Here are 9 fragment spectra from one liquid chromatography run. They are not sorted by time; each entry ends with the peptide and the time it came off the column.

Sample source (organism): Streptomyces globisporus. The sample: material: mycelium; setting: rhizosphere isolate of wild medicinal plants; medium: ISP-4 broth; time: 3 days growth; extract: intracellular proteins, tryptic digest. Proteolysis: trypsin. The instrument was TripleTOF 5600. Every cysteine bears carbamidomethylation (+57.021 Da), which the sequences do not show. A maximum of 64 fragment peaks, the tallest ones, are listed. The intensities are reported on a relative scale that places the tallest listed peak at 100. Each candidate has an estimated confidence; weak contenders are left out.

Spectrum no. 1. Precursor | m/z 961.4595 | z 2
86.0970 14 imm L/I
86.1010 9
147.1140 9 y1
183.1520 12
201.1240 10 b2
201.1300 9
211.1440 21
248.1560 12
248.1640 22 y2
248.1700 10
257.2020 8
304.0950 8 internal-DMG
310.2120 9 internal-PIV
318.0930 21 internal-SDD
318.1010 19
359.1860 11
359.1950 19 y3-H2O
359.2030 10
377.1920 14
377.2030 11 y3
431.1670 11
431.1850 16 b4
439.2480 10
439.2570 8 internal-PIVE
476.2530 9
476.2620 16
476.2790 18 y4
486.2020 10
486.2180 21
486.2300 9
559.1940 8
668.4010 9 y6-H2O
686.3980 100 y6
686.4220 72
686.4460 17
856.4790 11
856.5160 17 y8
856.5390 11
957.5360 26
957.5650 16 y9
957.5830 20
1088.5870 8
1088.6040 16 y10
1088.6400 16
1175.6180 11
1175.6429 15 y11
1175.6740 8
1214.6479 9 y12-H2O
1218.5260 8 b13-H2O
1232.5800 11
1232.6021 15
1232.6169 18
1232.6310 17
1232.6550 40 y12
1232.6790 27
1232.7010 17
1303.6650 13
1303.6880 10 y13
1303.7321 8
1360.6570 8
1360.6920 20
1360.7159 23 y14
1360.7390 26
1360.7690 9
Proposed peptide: LSDDMGAGSMTGLPIVETK
Est. probability: 0.99
Alternatives: none
Eluted at 33.2 min

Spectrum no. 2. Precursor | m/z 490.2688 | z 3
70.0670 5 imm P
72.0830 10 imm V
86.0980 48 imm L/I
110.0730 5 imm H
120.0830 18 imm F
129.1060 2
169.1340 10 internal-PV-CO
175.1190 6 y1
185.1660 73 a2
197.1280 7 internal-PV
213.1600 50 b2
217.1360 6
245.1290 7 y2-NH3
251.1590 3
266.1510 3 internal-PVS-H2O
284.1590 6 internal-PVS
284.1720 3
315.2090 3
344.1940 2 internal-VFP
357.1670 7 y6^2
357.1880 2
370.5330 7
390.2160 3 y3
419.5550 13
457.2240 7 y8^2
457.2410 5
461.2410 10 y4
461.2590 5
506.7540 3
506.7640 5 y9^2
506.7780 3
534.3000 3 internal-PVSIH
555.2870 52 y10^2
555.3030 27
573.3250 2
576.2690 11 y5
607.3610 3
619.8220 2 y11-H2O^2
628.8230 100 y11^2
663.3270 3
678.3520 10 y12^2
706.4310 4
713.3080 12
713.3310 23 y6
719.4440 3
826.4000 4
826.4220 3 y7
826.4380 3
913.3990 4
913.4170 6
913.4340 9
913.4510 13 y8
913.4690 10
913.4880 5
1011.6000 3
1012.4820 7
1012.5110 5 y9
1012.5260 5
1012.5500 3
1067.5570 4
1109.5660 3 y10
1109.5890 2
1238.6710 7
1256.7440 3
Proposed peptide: IVFPVSIHDAQSR
Est. probability: 0.99
Alternatives: none
Eluted at 27.9 min

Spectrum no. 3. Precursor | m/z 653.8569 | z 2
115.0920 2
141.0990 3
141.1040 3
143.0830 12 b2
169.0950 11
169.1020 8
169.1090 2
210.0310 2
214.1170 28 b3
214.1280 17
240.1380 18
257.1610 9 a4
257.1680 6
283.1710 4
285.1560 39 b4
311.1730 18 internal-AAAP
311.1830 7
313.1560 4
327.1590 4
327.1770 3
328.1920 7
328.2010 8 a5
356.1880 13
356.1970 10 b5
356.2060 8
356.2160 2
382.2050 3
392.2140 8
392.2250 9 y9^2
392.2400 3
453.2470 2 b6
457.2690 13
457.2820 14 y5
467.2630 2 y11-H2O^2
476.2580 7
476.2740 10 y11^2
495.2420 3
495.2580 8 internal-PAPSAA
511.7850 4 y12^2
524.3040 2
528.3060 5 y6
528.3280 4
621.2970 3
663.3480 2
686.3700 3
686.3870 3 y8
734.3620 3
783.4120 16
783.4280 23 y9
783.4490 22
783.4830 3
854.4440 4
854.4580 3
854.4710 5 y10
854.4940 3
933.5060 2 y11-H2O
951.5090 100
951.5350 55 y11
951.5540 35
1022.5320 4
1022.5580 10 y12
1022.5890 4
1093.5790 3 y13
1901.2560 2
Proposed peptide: AAAAAPAPSAAPAAAK
Est. probability: 0.99
Alternatives: none
Eluted at 11.5 min

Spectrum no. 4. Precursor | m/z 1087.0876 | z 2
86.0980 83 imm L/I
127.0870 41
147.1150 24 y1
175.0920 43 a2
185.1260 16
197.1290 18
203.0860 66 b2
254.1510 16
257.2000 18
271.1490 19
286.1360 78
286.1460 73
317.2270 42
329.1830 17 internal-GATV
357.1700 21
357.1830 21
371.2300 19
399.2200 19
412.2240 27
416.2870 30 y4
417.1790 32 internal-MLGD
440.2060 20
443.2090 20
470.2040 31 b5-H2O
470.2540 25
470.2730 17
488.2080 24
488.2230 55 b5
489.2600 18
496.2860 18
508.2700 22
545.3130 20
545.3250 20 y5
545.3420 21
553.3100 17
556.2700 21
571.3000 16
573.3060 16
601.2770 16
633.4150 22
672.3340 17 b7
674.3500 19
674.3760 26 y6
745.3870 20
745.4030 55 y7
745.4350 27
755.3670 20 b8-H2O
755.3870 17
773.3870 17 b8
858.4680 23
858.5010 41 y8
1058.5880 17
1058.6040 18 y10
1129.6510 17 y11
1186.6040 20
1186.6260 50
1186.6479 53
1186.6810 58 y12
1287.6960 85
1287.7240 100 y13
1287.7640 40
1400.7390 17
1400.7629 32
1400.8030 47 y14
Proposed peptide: AMLGDIATLTGATVIAEEVGLK
Est. probability: 0.99
Alternatives: none
Eluted at 51.3 min

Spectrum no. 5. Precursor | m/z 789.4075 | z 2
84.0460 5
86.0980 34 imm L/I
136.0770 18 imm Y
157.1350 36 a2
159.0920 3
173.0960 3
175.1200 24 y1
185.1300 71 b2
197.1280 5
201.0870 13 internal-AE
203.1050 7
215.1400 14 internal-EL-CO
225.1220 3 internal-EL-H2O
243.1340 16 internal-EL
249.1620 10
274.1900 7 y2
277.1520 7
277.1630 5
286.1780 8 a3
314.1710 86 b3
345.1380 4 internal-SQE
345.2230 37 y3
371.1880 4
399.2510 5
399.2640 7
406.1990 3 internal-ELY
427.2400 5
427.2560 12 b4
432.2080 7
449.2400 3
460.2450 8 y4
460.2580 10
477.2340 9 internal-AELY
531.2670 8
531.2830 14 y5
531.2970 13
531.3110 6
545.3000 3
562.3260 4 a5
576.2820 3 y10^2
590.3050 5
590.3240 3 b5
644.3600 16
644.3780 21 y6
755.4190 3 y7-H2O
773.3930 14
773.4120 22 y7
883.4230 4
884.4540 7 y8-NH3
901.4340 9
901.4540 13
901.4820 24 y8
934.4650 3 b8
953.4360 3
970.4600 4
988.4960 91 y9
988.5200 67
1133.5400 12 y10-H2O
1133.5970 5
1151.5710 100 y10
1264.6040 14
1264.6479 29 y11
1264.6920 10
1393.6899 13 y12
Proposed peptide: LAELYSQELADAVR
Est. probability: 0.99
Alternatives: none
Eluted at 32.4 min

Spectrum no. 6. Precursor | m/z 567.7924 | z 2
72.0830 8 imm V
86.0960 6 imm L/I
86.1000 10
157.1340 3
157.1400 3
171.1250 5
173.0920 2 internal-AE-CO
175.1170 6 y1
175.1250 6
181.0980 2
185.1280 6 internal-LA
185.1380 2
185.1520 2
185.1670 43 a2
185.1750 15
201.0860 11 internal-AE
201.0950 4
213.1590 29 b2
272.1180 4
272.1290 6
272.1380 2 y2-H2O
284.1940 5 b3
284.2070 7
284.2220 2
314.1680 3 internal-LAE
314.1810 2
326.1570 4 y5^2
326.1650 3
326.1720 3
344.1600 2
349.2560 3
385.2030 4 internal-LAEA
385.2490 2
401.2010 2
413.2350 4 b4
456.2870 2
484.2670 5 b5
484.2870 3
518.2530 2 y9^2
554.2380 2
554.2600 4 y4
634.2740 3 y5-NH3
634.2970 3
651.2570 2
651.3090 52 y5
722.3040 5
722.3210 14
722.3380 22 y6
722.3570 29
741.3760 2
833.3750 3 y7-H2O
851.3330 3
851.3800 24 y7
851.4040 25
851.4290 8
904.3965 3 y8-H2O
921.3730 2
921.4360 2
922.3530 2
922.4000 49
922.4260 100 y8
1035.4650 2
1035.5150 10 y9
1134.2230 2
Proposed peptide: VLAEAPTYDR
Est. probability: 0.99
Alternatives: none
Eluted at 16.6 min

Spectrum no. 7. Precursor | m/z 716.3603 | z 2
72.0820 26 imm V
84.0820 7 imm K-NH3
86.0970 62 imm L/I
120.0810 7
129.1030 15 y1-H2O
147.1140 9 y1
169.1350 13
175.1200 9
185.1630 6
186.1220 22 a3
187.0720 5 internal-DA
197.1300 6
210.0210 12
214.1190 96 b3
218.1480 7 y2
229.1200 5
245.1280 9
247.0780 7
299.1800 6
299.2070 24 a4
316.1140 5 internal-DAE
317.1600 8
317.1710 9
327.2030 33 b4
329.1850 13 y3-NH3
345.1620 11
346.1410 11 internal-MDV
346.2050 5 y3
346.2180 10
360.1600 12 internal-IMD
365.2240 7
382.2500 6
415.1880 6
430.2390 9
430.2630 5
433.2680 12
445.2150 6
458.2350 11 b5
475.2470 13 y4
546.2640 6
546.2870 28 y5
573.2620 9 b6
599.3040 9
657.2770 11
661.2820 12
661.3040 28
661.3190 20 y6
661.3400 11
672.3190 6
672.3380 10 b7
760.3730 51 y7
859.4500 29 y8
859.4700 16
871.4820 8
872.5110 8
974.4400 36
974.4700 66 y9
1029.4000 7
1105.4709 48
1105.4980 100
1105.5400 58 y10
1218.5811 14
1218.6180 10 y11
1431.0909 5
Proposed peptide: GGVIMDVVDAEQAK
Est. probability: 0.99
Alternatives: none
Eluted at 29.6 min

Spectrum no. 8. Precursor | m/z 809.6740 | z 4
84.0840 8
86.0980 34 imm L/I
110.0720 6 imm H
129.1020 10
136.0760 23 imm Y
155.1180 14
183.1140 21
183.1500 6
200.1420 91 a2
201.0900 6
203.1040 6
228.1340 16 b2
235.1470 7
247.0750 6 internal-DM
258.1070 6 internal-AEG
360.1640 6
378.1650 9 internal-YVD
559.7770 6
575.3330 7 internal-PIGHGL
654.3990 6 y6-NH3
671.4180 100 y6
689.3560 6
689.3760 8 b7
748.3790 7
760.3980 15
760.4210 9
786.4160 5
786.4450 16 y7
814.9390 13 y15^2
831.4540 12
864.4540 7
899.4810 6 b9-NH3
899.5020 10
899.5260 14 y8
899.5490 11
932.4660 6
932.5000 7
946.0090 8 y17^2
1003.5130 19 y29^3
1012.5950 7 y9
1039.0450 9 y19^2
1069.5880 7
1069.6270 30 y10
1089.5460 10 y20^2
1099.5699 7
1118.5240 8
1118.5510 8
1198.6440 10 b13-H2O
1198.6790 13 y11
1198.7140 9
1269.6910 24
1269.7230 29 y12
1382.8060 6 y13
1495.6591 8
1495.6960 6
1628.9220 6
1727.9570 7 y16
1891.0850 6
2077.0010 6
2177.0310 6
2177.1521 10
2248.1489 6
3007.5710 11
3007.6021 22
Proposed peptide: NLPIGHGLNAATGEYVDMIAEGILDPAKVTR
Est. probability: 0.99
Alternatives: none
Eluted at 47.9 min

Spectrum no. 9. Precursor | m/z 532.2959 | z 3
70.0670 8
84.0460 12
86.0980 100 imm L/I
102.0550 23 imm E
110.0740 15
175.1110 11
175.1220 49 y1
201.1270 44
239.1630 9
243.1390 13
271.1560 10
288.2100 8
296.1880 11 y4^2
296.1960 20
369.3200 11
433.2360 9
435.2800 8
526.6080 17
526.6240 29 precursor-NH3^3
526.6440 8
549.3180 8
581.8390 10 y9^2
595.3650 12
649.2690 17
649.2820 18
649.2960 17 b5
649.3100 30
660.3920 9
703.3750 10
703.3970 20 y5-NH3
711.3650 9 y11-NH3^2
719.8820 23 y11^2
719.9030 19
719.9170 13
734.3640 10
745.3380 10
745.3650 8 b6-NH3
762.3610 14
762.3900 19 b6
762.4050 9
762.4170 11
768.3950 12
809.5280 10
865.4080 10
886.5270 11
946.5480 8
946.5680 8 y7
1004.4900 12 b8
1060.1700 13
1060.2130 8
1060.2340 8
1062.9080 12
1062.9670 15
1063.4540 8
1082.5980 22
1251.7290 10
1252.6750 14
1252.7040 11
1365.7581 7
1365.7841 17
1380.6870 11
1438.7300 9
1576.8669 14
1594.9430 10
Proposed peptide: RFESELLEFLRR
Est. probability: 0.99
Alternatives: none
Eluted at 41.2 min